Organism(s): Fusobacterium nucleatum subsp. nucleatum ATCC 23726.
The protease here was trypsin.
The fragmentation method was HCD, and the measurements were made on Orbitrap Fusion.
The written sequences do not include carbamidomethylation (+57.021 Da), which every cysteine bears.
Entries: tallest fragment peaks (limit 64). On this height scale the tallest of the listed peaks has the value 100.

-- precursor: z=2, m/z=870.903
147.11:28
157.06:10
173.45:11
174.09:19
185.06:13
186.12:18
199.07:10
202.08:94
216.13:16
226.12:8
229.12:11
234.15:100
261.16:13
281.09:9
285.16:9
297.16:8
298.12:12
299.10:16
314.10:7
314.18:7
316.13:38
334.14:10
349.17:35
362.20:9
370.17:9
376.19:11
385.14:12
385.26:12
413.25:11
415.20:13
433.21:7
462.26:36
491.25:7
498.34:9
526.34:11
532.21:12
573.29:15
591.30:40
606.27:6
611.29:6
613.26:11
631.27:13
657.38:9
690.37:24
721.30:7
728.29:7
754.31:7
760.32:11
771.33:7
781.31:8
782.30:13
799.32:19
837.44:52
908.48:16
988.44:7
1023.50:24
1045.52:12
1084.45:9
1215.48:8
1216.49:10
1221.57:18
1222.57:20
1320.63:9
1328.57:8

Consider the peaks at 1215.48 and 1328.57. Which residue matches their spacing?
The distance between the peaks is 113.09, which fits the residue mass of leucine or isoleucine (L/I), 113.08.

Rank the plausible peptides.
KGQVLMTFDDDETNK, fairly high

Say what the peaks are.
- 147.11: y1
- 186.12: b2
- 261.16: y2
- 297.16: b3-NH3
- 314.18: b3
- 362.20: y3
- 385.26: a4
- 413.25: b4
- 491.25: y4
- 498.34: a5
- 526.34: b5
- 606.27: y5
- 657.38: b6
- 721.30: y6
- 1084.45: y9
- 1215.48: y10
- 1216.49: y10 13C
- 1328.57: y11

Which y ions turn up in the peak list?
y1, y2, y3, y4, y5, y6, y9, y10 and y11.

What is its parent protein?
Efflux transporter, RND family, MFP subunit (HMPREF0397_1343, D5RDQ8), residues 89 to 103.

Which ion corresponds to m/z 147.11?
Peak at m/z 147.11, assigned y1: the last residue (K), charge 1+.